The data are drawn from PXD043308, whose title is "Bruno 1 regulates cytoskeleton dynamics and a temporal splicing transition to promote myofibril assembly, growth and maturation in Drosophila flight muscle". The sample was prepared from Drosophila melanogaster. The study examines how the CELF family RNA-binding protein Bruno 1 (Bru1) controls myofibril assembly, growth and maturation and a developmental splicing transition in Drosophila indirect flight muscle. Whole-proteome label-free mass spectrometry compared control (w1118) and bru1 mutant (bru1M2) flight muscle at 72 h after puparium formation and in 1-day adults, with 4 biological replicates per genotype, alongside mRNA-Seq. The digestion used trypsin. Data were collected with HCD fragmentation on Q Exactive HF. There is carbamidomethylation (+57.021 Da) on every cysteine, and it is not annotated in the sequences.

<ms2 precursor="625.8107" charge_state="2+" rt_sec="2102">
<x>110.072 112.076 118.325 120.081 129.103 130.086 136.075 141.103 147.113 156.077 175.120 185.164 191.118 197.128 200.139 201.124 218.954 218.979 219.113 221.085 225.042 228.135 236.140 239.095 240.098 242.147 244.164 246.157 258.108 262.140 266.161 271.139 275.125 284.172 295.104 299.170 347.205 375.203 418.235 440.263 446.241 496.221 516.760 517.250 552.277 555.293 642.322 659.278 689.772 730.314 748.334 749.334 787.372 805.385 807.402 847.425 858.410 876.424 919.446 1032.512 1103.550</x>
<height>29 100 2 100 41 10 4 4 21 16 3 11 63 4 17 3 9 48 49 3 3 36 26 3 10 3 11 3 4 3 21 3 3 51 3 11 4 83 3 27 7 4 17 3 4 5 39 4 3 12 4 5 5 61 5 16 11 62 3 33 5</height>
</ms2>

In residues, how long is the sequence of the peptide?
The peptide is 11 residues long.

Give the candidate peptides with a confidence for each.
FAK(fo)AYSDGVHK (very likely)

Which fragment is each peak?
imm. F 120.081, b3+ 375.203, a2+ 191.118, y8+ 876.424, y7+ 805.385, y2+ 284.172, b2+ 219.113, y1-H2O+ 129.103, y6+ 642.322, internal-AK(fo) 228.135, y9+ 1032.512, imm. H 110.072, y4+ 440.263, y1+ 147.113, y2-H2O+ 266.161, y9++ 516.760, internal-AK(fo)-CO 200.139, y8-H2O+ 858.410, internal-AK(fo)A 299.170, y1-NH3+ 130.086, b4+ 446.241, y7-H2O+ 787.372, y10+ 1103.550, y5+ 555.293, imm. Y 136.075, a3+ 347.205, y10++ 552.277